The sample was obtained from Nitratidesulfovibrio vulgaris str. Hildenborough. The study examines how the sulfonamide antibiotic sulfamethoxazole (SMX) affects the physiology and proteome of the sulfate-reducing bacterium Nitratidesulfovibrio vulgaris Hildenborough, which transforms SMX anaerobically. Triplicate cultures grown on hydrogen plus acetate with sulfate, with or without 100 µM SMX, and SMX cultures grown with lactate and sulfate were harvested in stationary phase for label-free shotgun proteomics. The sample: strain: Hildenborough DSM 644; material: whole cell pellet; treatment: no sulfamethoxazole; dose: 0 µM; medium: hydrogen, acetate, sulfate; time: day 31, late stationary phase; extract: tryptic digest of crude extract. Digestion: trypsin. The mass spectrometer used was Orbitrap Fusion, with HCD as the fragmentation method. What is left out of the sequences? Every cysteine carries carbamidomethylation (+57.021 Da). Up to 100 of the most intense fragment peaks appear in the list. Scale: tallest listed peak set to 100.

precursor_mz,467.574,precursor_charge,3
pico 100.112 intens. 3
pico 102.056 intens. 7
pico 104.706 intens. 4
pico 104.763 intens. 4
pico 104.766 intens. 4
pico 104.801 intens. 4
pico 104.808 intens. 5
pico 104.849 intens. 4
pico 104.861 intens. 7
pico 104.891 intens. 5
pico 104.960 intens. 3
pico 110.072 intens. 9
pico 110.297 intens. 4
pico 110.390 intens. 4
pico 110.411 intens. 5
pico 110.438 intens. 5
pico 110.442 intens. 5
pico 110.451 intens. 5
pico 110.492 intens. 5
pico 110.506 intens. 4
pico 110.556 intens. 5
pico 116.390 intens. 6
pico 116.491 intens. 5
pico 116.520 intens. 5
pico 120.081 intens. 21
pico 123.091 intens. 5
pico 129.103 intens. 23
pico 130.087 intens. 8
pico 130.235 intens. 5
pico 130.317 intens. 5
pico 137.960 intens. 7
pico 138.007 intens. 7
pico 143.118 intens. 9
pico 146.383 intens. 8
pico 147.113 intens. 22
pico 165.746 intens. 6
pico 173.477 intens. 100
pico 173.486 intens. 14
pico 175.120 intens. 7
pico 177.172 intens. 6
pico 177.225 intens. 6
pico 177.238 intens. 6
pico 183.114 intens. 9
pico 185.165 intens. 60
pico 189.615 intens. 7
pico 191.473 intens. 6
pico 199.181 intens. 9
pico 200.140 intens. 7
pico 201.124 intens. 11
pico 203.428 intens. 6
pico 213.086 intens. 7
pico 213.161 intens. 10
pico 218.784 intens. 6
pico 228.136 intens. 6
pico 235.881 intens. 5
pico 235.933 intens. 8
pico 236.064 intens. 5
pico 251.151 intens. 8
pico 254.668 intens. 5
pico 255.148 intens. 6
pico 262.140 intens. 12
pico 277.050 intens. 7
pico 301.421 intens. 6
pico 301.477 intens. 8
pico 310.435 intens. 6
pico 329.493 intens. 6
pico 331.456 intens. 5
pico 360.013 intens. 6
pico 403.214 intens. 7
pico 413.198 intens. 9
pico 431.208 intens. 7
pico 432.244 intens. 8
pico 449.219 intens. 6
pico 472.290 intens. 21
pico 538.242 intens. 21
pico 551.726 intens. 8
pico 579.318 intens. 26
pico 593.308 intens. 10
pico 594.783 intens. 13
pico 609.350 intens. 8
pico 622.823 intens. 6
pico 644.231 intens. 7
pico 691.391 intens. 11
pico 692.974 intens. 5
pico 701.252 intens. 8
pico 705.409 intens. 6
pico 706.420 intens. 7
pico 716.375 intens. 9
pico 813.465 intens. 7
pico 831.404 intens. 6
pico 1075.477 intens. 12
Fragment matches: {"imm. E": 102.056, "imm. H": 110.072, "imm. F": 120.081, "y1-H2O": 129.103, "y1-NH3": 130.087, "y1": 147.113, "a2": 185.165, "b2": 213.161, "y2": 262.140, "y4": 432.244, "y9 2+": 538.242, "y5": 579.318, "y10 2+": 594.783, "y6": 716.375, "y7": 831.404, "y9": 1075.477}
Proposed peptide: VILDEDHFGLDK
Probability correct: 99%
Modifications: none
Bond coverage: 8 of 11
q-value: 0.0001
Species: Nitratidesulfovibrio vulgaris
Order not fixed by the main ion series: V1-I2, D4-E5, G9-L10